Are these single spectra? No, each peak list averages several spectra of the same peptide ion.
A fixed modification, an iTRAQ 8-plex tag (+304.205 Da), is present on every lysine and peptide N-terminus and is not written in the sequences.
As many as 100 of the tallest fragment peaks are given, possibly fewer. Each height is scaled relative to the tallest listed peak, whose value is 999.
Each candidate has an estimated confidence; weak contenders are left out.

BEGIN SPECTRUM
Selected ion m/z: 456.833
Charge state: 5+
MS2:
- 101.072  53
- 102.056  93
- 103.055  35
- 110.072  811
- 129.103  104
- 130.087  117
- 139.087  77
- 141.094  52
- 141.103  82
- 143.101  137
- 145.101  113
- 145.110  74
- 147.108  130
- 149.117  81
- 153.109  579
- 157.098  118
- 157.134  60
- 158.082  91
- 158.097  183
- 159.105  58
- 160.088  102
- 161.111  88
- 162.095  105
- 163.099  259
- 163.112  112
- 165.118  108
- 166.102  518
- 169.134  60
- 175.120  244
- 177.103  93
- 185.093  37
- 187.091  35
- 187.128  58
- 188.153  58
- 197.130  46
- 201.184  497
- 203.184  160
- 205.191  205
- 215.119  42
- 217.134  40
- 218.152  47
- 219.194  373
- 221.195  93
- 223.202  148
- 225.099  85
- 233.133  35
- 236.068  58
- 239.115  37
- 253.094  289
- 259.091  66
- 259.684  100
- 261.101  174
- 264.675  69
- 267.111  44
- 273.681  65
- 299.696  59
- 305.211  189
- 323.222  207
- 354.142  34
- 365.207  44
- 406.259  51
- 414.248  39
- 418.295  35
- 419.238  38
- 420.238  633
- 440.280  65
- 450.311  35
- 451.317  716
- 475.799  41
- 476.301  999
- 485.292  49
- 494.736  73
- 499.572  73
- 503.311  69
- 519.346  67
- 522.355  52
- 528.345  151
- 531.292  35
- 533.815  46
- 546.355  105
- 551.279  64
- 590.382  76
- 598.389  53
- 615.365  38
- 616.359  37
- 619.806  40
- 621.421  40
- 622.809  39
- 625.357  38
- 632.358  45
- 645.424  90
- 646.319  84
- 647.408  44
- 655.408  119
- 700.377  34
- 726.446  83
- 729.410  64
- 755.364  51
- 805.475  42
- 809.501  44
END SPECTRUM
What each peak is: 451.317 y1 +K; 522.355 y2 +A; 420.238 b1 +D; 494.736 b6²⁺; 551.279 b7²⁺ +L; 619.806 b8²⁺ +H; 499.572 b10³⁺ +EE; 101.072 Imm-Q; 102.056 Imm-E; 110.072 Imm-H; 305.211 tag ion
Suggested sequence: DHTSDQLHEEFDAK (very strong, 99%)
Monoisotopic mass: 2279.1280 Da
Bonds covered: 7 of 13
Protein: Lysine--tRNA ligase, heat inducible (lysU, P0A8N5)

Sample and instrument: The material is from Escherichia coli. Fragmentation mode: HCD.